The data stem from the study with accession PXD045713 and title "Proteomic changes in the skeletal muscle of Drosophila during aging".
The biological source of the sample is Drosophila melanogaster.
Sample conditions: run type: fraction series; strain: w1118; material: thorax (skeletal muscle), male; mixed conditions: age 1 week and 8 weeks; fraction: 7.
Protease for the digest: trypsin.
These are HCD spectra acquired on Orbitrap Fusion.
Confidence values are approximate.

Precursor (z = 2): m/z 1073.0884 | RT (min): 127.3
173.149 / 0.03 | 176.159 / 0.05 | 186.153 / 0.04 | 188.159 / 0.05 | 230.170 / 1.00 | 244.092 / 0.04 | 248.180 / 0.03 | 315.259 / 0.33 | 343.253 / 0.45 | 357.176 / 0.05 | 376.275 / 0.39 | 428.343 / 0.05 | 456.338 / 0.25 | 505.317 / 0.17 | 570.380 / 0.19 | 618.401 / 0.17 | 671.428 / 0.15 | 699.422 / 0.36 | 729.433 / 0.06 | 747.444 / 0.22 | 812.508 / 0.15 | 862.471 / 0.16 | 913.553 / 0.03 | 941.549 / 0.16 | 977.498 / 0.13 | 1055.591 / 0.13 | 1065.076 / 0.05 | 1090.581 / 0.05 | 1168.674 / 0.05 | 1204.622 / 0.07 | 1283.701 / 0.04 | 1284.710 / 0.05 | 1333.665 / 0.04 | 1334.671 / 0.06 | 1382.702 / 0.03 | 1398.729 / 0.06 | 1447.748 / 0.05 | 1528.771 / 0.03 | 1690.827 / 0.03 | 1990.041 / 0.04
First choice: (tmt)-ILNELENIDDELEK(tmt) (99%)
Modifications: a TMT 6/10/11-plex tag on the N-terminus and a TMT 6/10/11-plex tag on K14; Molecular formula: C88[13C]8H159N19[15N]2O33; Theoretical neutral mass: 2144.1618 Da; Precursor error: +0.2 ppm; Bond coverage: 13 of 13; Organism: Drosophila melanogaster; Order not fixed by the main ion series: none
Assignments:
m/z 230.170: whole tag
m/z 244.092: internal NE
m/z 315.259: a1
m/z 343.253: b1
m/z 357.176: internal LNE
m/z 376.275: y1
m/z 428.343: a2
m/z 456.338: b2
m/z 505.317: y2
m/z 570.380: b3
m/z 618.401: y3
m/z 671.428: a4
m/z 699.422: b4
m/z 729.433: y4-H2O
m/z 747.444: y4
m/z 812.508: b5
m/z 862.471: y5
m/z 913.553: a6
m/z 941.549: b6
m/z 977.498: y6
m/z 1055.591: b7
m/z 1090.581: y7
m/z 1168.674: b8
m/z 1204.622: y8
m/z 1283.701: b9
m/z 1284.710: b9 isotope
m/z 1333.665: y9
m/z 1334.671: y9 isotope
m/z 1398.729: b10